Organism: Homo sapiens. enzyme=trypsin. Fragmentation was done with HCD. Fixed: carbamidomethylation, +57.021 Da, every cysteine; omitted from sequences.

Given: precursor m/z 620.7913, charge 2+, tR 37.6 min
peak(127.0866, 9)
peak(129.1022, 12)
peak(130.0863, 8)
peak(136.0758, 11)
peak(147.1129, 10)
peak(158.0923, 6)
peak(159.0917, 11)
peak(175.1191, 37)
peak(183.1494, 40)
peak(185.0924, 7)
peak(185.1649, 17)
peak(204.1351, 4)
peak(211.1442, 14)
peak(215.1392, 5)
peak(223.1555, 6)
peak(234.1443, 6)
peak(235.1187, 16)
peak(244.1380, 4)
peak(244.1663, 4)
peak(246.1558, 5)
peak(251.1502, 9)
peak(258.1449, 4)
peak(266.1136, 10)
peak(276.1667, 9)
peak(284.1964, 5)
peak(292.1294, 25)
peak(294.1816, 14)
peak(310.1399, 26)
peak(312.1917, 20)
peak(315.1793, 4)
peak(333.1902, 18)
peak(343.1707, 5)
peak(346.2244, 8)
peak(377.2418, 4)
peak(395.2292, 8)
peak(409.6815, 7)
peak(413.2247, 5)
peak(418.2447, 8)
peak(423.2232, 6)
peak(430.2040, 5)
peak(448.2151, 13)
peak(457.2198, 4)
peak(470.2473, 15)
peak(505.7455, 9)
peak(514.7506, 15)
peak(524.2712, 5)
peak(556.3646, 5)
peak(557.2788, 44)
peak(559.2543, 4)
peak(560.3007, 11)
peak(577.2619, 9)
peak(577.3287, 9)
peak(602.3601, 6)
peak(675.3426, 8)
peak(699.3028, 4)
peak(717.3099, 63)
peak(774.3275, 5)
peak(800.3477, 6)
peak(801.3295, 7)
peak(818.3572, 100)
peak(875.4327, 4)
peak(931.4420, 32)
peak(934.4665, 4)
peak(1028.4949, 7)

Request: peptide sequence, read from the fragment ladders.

The precursor sits at m/z 620.7913 with charge 2+, so the neutral mass is 1239.568 Da.

y ions, from the C-terminus, starting at water plus a proton (19.018):
y1 175.1191: +156.1013 = R
y2 276.1667: +101.0476 = T
y3 413.2247: +137.0580 = H
y4 470.2473: +57.0226 = G
y5 557.2788: +87.0315 = S
y6 717.3099: +160.0311 = C(+57.02)
y7 818.3572: +101.0473 = T
y8 931.4420: +113.0848 = L/I
y9 1028.4949: +97.0529 = P
Final y -> MH+: 212.08 = possibly D + P

Starting from a proton (1.007), the b series reads from the N-terminus:
b? 310.1399: +309.1326 = a gap of unknown composition
b? 423.2232: +113.0833 = L/I
b? 524.2712: +101.0480 = T

From these steps alone: {212.08}PLTCSGHTR. Read L as L or I.

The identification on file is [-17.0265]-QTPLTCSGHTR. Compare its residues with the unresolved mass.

The gap of 212.08 is [-17.0265]-QT, calculated 212.080.
The whole peptide comes to 1239.567 Da, against 1239.568 measured.

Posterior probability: 99%
Explained peaks: 818.3572 (y7+), 717.3099 (y6+), 557.2788 (y5+), 183.1494 (PL-CO internal), 175.1191 (y1+), 931.4420 (y8+), 310.1399 (b3+), 292.1294 (b3-H2O+), 312.1917 (TPL internal), 514.7506 (y9++), 470.2473 (y4+), 294.1816 (TPL-H2O internal), 211.1442 (PL internal), 505.7455 (y9-H2O++), 276.1667 (y2+), 395.2292 (a4+), 1028.4949 (y9+), 409.6815 (y7++), 801.3295 (y7-NH3+), 185.0924 (a2+), 800.3477 (y7-H2O+), 423.2232 (b4+), 158.0923 (y1-NH3+), 524.2712 (b5+), 215.1392 (LT internal), 413.2247 (y3+), 559.2543 (PLTCS internal), 457.2198 (y8-H2O++), 699.3028 (y6-H2O+)